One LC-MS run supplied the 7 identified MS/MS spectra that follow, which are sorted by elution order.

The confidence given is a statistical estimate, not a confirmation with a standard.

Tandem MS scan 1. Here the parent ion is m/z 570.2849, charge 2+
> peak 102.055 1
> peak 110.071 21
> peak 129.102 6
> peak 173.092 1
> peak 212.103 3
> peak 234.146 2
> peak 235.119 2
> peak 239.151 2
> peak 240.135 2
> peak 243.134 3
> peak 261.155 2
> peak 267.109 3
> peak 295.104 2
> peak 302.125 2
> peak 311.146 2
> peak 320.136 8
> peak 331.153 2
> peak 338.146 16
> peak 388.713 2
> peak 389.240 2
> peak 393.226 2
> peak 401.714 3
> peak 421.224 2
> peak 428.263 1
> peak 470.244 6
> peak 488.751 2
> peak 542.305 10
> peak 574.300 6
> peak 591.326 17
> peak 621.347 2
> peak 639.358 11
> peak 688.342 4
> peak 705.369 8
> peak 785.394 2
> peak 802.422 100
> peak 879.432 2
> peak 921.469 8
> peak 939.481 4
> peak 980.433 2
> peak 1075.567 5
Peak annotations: 802.422 is y7 | 110.071 is imm. H | 591.326 is y5 | 338.146 is b3 | 705.369 is y6 | 320.136 is b3-H2O | 574.300 is y5-NH3 | 470.244 is y8^2 | 939.481 is y8 | 688.342 is y6-NH3 | 267.109 is int. EH | 212.103 is int. PN | 401.714 is y7^2 | 235.119 is int. HP | 621.347 is int. PNPGVR | 785.394 is y7-NH3 | 173.092 is a2 | 102.055 is imm. E
Best hit: AEHPNPGVRY
ID confidence: probable, 90%
Modified residues: none | Explained intensity: 74% | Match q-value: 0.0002 | Residues whose order the peaks leave open: A1-E2, P6-Y10

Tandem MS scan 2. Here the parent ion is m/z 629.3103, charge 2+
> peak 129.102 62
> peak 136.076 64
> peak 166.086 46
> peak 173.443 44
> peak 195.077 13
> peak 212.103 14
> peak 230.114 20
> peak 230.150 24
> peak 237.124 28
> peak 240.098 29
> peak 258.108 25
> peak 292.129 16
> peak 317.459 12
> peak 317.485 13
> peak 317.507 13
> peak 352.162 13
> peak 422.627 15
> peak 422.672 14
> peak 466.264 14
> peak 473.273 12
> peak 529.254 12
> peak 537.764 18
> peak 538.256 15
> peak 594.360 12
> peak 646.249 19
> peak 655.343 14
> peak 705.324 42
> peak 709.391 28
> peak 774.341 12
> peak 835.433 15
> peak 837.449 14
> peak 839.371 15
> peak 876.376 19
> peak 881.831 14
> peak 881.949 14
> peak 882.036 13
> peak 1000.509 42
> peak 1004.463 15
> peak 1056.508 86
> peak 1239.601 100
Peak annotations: 136.076 is imm. Y | 166.086 is y1 | 1000.509 is y8 | 240.098 is b2-H2O | 709.391 is y6 | 237.124 is y2 | 258.108 is b2 | 230.150 is int. KT | 230.114 is a2 | 646.249 is b5-H2O | 876.376 is b7-NH3 | 537.764 is b9-H2O^2 | 292.129 is int. YQ | 1004.463 is b8-NH3 | 538.256 is b9-NH3^2 | 466.264 is y4 | 837.449 is y7 | 594.360 is y5 | 473.273 is int. DKTK | 774.341 is b6-H2O
Best hit: QEYQDKTKAF
ID confidence: secure, 99%
Modified residues: none | Explained intensity: 47% | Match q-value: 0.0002 | Residues whose order the peaks leave open: Q1-E2, T7-K8

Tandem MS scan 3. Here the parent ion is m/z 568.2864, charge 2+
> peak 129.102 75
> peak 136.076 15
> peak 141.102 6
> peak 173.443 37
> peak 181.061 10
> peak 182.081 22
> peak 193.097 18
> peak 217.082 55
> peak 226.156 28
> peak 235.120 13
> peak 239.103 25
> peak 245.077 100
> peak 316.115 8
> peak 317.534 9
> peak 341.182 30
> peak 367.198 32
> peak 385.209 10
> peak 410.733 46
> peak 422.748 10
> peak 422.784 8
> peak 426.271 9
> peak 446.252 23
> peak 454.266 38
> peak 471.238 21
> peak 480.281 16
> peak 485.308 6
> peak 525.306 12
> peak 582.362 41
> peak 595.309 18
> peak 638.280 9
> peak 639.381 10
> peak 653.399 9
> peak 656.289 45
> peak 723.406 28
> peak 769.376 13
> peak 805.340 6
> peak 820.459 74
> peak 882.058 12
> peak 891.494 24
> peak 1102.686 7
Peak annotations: 245.077 is b2 | 820.459 is y7 | 217.082 is a2 | 410.733 is y7^2 | 656.289 is b6 | 582.362 is int. PKDIK | 454.266 is int. PKDI | 367.198 is y3 | 341.182 is int. PKD | 723.406 is y6 | 226.156 is int. PK | 239.103 is y2 | 891.494 is y8 | 446.252 is y8^2 | 182.081 is y1 | 595.309 is y5 | 480.281 is y4 | 136.076 is imm. Y | 769.376 is b7 | 639.381 is int. PKDIKG | 638.280 is b6-H2O | 316.115 is b3 | 485.308 is int. KDIK
Best hit: DEAPKDIKGY
ID confidence: secure, 99%
Modified residues: none | Explained intensity: 72% | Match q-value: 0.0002 | Residues whose order the peaks leave open: D1-E2

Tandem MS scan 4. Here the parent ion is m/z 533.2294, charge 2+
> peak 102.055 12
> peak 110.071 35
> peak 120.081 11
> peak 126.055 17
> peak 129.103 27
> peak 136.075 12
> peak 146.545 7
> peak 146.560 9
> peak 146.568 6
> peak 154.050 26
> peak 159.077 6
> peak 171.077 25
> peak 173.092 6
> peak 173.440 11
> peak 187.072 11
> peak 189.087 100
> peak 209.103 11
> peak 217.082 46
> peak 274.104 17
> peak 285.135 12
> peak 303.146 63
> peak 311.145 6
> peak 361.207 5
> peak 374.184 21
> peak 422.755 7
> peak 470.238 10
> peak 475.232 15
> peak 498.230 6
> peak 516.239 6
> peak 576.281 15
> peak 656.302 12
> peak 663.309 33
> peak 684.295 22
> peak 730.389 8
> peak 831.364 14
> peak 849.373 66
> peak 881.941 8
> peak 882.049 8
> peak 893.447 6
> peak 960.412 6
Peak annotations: 189.087 is a2 | 849.373 is y8 | 303.146 is y2 | 217.082 is b2 | 110.071 is imm. H | 663.309 is y6 | 374.184 is y3 | 274.104 is b3 | 576.281 is y5 | 475.232 is y4 | 831.364 is y8-H2O | 285.135 is y2-H2O | 102.055 is imm. E | 120.081 is imm. F | 187.072 is int. EG | 209.103 is int. AH | 173.092 is int. TA | 159.077 is int. EG-CO | 960.412 is y9-H2O
Best hit: SEGESTTAHF
ID confidence: secure, 99%
Modified residues: none | Explained intensity: 67% | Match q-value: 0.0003 | Residues whose order the peaks leave open: S1-E2, H9-F10

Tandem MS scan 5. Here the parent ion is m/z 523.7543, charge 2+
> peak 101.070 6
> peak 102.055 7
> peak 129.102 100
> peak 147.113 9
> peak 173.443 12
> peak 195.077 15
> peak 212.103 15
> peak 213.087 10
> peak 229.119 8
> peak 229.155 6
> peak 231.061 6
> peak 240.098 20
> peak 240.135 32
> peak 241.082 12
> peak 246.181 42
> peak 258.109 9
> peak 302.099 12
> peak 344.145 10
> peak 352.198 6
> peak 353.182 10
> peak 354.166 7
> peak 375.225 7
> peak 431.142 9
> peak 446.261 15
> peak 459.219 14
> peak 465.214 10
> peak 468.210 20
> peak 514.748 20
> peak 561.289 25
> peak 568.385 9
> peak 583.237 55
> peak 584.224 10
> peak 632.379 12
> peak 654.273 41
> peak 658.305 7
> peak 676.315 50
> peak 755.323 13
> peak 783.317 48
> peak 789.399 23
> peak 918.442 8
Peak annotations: 583.237 is b5-H2O | 676.315 is y6 | 783.317 is b7-H2O | 246.181 is y2 | 654.273 is b6-H2O | 561.289 is y5 | 789.399 is y7 | 514.748 is p-H2O^2 | 468.210 is b4-H2O | 240.098 is b2-H2O | 446.261 is y4 | 241.082 is b2-NH3 | 302.099 is int. DDA | 344.145 is int. LDD | 353.182 is b3-H2O | 584.224 is b5-NH3 | 465.214 is b8^2 | 258.109 is b2 | 431.142 is int. DDAE | 229.119 is int. LD | 918.442 is y8 | 375.225 is y3 | 102.055 is imm. E | 354.166 is b3-NH3 | 658.305 is y6-H2O | 231.061 is int. DD | 101.070 is a1 | 229.155 is y2-NH3
Best hit: QELDDAEKV
ID confidence: secure, 99%
Modified residues: none | Explained intensity: 67% | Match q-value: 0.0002 | Residues whose order the peaks leave open: none

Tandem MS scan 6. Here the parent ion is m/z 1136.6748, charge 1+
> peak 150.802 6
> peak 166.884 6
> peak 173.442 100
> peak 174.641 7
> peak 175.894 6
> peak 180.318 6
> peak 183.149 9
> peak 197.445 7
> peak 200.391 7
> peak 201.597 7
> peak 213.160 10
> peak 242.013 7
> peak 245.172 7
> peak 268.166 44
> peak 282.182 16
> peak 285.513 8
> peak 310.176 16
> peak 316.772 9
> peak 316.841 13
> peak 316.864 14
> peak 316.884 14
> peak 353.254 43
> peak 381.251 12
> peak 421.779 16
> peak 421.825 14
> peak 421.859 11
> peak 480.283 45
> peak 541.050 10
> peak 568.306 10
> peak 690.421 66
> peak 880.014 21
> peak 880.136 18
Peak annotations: 690.421 is y6 | 480.283 is y4 | 268.166 is int. PIG | 310.176 is y2 | 381.251 is int. PIGI | 213.160 is b2
Best hit: LVSFPIGIYK
ID confidence: probable, 90%
Modified residues: none | Explained intensity: 33% | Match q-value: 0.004 | Residues whose order the peaks leave open: L1-V2, S3-F4, P5-I6, G7-I8, Y9-K10

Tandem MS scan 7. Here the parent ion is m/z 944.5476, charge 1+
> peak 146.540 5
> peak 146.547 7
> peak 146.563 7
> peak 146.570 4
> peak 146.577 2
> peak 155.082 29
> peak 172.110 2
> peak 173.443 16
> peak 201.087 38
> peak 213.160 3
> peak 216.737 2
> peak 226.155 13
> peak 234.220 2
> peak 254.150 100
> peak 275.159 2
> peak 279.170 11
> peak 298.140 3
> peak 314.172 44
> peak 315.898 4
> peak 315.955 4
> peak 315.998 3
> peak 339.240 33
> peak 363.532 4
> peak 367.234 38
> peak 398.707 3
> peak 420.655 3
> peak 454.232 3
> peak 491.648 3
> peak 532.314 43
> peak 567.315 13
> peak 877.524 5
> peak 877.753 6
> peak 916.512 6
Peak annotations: 254.150 is int. VPG | 314.172 is b3 | 532.314 is y5 | 367.234 is int. LVPG | 201.087 is b2 | 567.315 is b6 | 279.170 is y2
Best hit: AELVPGVLF
ID confidence: secure, 99%
Modified residues: none | Explained intensity: 62% | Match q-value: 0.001 | Residues whose order the peaks leave open: A1-E2, P5-G6, L8-F9

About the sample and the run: The origin of the sample is Homo sapiens. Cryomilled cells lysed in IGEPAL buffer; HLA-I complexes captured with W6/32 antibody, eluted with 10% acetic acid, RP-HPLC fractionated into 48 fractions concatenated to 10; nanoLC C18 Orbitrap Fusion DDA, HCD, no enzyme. Digestion: none; peptides measured without protease treatment. Mass spectrometer used: Orbitrap Fusion.